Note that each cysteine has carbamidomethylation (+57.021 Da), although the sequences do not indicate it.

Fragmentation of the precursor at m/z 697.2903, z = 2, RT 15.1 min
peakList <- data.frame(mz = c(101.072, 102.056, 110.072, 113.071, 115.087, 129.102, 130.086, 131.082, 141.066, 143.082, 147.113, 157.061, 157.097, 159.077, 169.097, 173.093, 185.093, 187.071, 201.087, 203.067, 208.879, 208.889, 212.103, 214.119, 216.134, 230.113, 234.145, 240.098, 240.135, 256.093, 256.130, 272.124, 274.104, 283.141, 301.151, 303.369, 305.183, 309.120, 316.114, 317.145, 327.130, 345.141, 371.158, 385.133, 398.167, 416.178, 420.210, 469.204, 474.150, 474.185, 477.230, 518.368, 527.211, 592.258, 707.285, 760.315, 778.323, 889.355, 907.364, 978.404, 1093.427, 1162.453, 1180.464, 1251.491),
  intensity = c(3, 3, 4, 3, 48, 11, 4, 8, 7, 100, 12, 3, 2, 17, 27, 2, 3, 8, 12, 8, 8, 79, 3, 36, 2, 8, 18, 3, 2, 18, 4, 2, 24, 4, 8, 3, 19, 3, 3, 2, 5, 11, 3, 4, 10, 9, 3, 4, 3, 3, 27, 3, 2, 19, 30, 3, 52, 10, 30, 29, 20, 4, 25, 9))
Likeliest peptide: AAASDAEADDGDASK (0.99)
Formula: C53H84N16O28 | Mass error: +1.4 ppm | Bond coverage: 13 of 14 | Residues whose order the peaks leave open: none
What each peak is: imm(E) 102.056, a2 115.087, y1-H2O 129.102, y1-NH3 130.086, int(AS-CO) 131.082, int(AS-H2O) 141.066, b2 143.082, y1 147.113, int(AS) 159.077, int(AE-CO) 173.093, int(DA) 187.071, int(AE) 201.087, int(SD) 203.067, int(AAS-H2O) 212.103, b3 214.119, y2-H2O 216.134, int(AAS) 230.113, y2 234.145, int(ASD-H2O) 256.093, int(AEA) 272.124, int(ASD) 274.104, b4-H2O 283.141, b4 301.151, y3 305.183, int(DAE) 316.114, y7-H2O++ 345.141, b5-H2O 398.167, b5 416.178, y4 420.210, b6-H2O 469.204, y5 477.230, y6 592.258, y7 707.285, y8-H2O 760.315, y8 778.323, y9-H2O 889.355, y9 907.364, y10 978.404, y11 1093.427, y12-H2O 1162.453, y12 1180.464, y13 1251.491

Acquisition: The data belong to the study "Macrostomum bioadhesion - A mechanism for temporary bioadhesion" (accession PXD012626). The biological source of the sample is Macrostomum lignano. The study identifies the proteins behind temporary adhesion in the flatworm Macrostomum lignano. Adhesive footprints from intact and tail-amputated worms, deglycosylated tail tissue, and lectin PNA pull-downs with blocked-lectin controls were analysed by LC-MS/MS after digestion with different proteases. Recorded for this sample: strain: DV1; material: tail tissue; extract: deglycosylated. The protease here was trypsin. The peptide ions were fragmented by HCD; the mass spectrometer was Q Exactive.